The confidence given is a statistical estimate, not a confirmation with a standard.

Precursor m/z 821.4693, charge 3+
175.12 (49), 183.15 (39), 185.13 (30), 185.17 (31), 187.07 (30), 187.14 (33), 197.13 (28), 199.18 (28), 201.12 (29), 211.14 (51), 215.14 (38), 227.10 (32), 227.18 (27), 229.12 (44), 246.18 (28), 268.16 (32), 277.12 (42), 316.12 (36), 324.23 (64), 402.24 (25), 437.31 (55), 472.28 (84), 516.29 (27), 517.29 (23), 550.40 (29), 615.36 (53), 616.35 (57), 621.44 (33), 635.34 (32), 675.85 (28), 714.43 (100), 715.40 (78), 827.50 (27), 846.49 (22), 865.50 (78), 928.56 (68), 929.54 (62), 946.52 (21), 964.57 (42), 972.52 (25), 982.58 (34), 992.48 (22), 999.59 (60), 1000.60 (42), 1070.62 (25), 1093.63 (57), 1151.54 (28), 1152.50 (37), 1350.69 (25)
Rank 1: PLLIIAEDVEGEALATLVVNNIR
Confidence in the match: very high, 99%
Formula: C110H188N28O35 | Monoisotopic mass: 2461.3792 Da | Precursor error: +2.8 ppm | Intensity explained: 62% | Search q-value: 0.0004 | From protein: Chaperonin GroEL (groEL, Q1LQS4) | Protein positions: 246-268 | Taxon: Cupriavidus metallidurans | Precursor neutral mass: 2461.386 Da
Interpreted peaks:
175.12	y1+ +R
402.24	y3+ +NI
516.29	y4+ +N
615.36	y5+ +V
714.43	y6+ +V
827.50	y7+ +L
928.56	y8+ +T
999.59	y9+ +A
211.14	b2+ +PL
324.23	b3+ +L
437.31	b4+ +I
550.40	b5+ +I
621.44	b6+ +A
865.50	b8+ +ED
964.57	b9+ +V
1093.63	b10+ +E
1350.69	b13+ +GEA
982.58	y9-NH3+
183.15	a2+
185.13	int IA
187.07	int EG
187.14	int TL-CO
197.13	int TL-H2O
199.18	int LL-CO
201.12	int VE-CO
215.14	int TL
227.18	int LL
229.12	int VE
316.12	int AED

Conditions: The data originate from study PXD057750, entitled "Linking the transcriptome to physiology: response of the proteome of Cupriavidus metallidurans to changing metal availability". Material from Cupriavidus metallidurans CH34 was analysed. Sample details: medium: Tris-buffered mineral salt medium with sodium gluconate. The peptides result from digestion with trypsin. Instrument: Orbitrap Exploris 480 (fragmentation by HCD).